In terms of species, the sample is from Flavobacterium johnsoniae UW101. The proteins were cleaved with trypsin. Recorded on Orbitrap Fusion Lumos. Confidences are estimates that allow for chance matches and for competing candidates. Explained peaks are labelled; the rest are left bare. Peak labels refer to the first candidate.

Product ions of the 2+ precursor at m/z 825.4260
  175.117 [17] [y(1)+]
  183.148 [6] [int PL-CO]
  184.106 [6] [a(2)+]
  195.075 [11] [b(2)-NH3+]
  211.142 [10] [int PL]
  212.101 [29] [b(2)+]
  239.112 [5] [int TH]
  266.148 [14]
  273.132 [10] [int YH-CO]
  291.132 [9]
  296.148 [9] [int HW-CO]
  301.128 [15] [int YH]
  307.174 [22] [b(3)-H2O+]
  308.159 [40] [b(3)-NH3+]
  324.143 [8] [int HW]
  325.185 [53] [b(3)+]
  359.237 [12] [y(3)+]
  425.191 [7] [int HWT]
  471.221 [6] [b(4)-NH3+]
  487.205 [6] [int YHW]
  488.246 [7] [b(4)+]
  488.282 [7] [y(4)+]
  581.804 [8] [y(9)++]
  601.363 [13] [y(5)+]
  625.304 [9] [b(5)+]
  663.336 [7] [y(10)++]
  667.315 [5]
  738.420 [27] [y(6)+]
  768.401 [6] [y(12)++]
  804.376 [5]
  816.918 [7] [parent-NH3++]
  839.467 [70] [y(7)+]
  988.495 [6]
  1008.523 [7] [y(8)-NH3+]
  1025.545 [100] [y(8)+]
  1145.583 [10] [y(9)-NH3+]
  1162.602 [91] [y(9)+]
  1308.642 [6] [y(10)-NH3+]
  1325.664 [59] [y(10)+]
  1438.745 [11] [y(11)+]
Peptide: NPLYHWTHLELAR - very high, 99%
Calculated monoisotopic mass: 1648.8474 Da; Precursor mass error: -6.0 ppm; Matched intensity: 95%; Backbone bonds with an ion: 11 of 12; Protein: Uronate isomerase (uxaC, A5FC03); Residues: 100-112; Organism: Flavobacterium johnsoniae; Precursor neutral mass: 1648.837 Da; Order not shown by the fragments: L11-A12